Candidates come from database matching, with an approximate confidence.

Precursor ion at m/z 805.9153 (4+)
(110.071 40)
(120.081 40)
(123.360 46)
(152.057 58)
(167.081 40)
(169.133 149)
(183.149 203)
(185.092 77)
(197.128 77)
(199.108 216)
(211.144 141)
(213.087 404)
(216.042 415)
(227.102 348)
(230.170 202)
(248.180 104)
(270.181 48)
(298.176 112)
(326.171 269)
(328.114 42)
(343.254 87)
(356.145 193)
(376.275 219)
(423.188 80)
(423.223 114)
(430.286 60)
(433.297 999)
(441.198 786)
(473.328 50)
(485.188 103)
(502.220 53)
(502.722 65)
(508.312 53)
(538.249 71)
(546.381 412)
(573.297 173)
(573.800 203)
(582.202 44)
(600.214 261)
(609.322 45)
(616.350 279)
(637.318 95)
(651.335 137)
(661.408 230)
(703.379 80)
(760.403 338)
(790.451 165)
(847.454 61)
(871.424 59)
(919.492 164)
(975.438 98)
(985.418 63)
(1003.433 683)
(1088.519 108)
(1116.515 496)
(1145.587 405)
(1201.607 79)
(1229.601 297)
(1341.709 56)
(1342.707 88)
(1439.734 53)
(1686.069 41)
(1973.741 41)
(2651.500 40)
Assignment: [TMT6plex]-LSADSGY[Phospho]IIPLPDIDPVPEEEDLGK[TMT6plex]
ID confidence: secure, 99%
Error: +2.3 ppm
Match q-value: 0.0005
Protein match: Platelet-derived growth factor receptor alpha (PDGFRA, P16234)
Precursor neutral mass: 3219.632 Da
Peaks accounted for:
- 169.133: int(PV-CO)
- 183.149: int(IP-CO)
- 185.092: int(PD-CO)
- 197.128: int(PV)
- 199.108: int(PE-CO)
- 211.144: int(IP)
- 213.087: int(PD)
- 216.042: imm(Y(ph))
- 227.102: int(PE)
- 230.170: whole tag
- 326.171: int(LPD)
- 343.254: b1
- 356.145: int(PEE)
- 376.275: y1
- 423.223: int(PLPD)
- 430.286: b2
- 433.297: y2
- 441.198: int(PDID)
- 473.328: a3
- 485.188: int(PEEE)
- 538.249: int(PDIDP)
- 546.381: y3
- 573.297: y8++
- 573.800: y8++ M+1
- 600.214: int(PEEED)
- 616.350: b4
- 637.318: int(PDIDPV)
- 651.335: int(PLPDID)
- 661.408: y4
- 703.379: b5
- 760.403: b6
- 790.451: y5
- 919.492: y6
- 975.438: a7
- 985.418: b7-H2O
- 1003.433: b7
- 1088.519: a8
- 1116.515: b8
- 1145.587: y8
- 1201.607: a9
- 1229.601: b9
- 1341.709: y10
- 1342.707: y10 M+1
- 1439.734: b11

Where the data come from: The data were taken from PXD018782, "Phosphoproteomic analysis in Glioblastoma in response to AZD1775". organism=Homo sapiens. Enzymatic digestion was performed using trypsin. These are HCD spectra.